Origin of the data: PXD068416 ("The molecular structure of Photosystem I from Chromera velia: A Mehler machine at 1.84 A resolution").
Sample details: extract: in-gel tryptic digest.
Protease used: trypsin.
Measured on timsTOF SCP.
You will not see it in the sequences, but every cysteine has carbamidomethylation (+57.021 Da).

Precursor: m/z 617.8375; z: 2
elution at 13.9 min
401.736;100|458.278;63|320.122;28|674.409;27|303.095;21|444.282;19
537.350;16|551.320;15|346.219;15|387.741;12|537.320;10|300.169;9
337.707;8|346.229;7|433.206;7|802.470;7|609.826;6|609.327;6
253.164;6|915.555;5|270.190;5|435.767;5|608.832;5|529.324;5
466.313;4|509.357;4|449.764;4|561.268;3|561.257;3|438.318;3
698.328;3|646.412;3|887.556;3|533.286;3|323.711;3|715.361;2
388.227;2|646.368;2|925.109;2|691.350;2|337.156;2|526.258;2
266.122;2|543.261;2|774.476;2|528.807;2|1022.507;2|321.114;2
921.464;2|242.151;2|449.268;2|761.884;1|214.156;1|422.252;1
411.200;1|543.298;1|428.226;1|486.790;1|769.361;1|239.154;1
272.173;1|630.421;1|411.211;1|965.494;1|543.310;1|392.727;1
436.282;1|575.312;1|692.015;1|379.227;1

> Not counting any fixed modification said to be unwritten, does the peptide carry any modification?
No, nothing to report.

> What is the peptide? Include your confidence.
  IRPVAHQIWD (confidence 0.99)

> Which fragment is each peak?
214.156 is int. QI-28, 242.151 is int. QI, 253.164 is b2-17, 266.122 is int. HQ, 270.190 is b2, 300.169 is int. IW, 320.122 is y2, 337.707 is b6^2+, 392.727 is b7-18^2+, 401.736 is b7^2+, 428.226 is int. QIW, 433.206 is y3, 438.318 is a4, 449.268 is b8-18^2+, 449.764 is b8-17^2+, 458.278 is b8^2+, 466.313 is b4, 509.357 is a5, 533.286 is int. PVAHQ, 537.350 is b5, 543.261 is y4-18, 551.320 is b9^2+, 561.268 is y4, 608.832 is precursor-18^2+, 609.327 is precursor-17^2+, 609.826 is precursor-17^2+ M+1, 646.368 is int. PVAHQI, 646.412 is a6, 674.409 is b6, 698.328 is y5, 769.361 is y6, 774.476 is a7, 802.470 is b7, 887.556 is a8, 915.555 is b8, 965.494 is y8

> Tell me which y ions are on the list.
y2, y3, y4, y5, y6 and y8.

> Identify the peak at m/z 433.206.
m/z 433.206 represents y3, namely the last 3 residues (IWD), charge 1+.

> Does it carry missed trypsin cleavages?
No, none.

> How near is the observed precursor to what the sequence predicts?
The computed m/z is 617.8382; the error is therefore -1.1 ppm.